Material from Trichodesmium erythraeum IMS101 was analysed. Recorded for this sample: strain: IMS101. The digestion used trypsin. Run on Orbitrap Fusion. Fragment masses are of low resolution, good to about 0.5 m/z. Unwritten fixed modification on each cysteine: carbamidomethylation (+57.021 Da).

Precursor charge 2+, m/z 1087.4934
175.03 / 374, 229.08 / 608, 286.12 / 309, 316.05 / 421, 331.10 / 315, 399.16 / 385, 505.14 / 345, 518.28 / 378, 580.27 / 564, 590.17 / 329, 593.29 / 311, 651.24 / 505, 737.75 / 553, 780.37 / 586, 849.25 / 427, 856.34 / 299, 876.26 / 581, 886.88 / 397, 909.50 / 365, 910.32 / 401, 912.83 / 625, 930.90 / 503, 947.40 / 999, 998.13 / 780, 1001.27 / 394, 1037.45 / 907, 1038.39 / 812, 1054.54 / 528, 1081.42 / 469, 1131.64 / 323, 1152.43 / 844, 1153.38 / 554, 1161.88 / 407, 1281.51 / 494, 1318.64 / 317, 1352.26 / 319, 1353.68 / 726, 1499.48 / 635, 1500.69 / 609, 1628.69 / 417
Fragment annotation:
175.03	y1 +R
580.27	y4 +QYN
651.24	y5 +A
780.37	y6 +E
909.50	y7 +E
1037.45	y8 +K
1152.43	y9 +D
1281.51	y10 +E
1499.48	y12 +FA
1628.69	y13 +E
229.08	b4
399.16	b6 +LG
518.28	a7
1153.38	y9+i
Peptide: GGGGLGFEFAEDKEEAQYNR (prob. 0.99)
Mods: none
Elemental formula: C94H136N26O34
Error: +0.5 ppm
Share of listed intensity explained: 38%
Backbone bonds with an ion: 12 of 19
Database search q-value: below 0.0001
From protein: ATPase AAA-2 (Tery_3380, Q10Z43)
Taxon: Trichodesmium erythraeum
Neutral mass: 2172.972 Da
Order not shown by the fragments: L5-G6, F9-A10, Q17-N19